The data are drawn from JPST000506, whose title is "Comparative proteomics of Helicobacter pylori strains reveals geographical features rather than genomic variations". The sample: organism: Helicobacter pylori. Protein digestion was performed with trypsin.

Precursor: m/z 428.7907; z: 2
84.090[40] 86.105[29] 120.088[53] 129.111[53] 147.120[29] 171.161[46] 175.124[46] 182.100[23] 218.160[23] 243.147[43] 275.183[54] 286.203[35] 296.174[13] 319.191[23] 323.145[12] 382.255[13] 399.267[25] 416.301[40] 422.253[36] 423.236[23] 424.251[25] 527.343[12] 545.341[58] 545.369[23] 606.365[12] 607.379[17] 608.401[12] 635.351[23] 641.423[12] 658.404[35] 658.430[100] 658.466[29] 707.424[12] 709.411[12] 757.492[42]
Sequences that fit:
* VVIELKR	moderate
* VVIEKIR	very low
The evidence is split between these peptides.
Neutral mass: 855.567 Da
Peak labels, assuming the first:
| m/z | ion |
|---|---|
| 399.267 | y3-NH3 |
| 416.301 | y3 |
| 545.341 | y4 |
| 658.430 | y5 |
| 757.492 | y6 |